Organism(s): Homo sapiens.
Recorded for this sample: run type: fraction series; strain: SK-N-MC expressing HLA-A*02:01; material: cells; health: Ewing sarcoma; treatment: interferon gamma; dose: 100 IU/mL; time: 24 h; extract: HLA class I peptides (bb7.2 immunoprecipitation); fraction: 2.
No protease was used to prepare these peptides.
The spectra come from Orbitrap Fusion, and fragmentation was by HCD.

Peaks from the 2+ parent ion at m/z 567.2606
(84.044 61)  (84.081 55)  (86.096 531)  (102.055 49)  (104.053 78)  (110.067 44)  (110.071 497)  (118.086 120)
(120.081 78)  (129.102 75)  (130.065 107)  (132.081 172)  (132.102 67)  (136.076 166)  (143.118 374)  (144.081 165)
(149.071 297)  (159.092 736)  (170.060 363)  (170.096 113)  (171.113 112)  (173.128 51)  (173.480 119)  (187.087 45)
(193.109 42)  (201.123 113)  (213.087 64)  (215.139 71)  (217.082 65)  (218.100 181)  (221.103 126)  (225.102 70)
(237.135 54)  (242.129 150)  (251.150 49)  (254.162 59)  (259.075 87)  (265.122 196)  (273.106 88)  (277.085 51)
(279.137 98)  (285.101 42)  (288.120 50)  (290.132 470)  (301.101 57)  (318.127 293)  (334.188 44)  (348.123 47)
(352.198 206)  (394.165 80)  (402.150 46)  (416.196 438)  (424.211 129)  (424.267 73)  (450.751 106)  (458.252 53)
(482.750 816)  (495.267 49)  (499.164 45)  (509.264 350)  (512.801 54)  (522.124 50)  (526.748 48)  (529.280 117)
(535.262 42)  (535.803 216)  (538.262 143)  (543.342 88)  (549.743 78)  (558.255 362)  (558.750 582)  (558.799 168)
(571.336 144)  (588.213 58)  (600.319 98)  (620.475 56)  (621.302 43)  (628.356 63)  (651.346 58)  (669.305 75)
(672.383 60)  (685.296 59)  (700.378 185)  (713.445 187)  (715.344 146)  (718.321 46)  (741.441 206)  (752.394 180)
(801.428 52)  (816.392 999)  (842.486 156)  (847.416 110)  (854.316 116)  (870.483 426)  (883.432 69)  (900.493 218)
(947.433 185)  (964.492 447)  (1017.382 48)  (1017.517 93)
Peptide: WMTDAIHM(ox)L
Match confidence: confident
Could also be: nothing close
Species: Homo sapiens; Observed mass: 1132.507 Da; Stretches of unproven order: none
Peak identities: [(86.096, "L/I immonium"), (104.053, "M immonium"), (110.071, "H immonium"), (132.102, "y1"), (159.092, "W immonium"), (215.139, "y2-CH4SO"), (279.137, "y2"), (288.120, "TDA internal"), (290.132, "a2"), (318.127, "b2"), (348.123, "MTD internal"), (352.198, "y3-CH4SO"), (416.196, "y3"), (529.280, "y4"), (535.262, "precursor-CH4SO^2"), (558.255, "precursor-H2O^2"), (558.750, "precursor-NH3^2"), (600.319, "y5"), (651.346, "y6-CH4SO"), (715.344, "y6"), (718.321, "b6"), (752.394, "y7-CH4SO"), (816.392, "y7"), (883.432, "y8-CH4SO"), (947.433, "y8")]
Probably co-isolated: GLPRFGIEM(ox)V (2+, m/z 567.80): y1 118.086, b2 171.113, y2 265.122, y3 394.165, b4 424.267, b5 571.336, b6 628.356, b7 741.441, b8 870.483, y8 964.492, b9 1017.517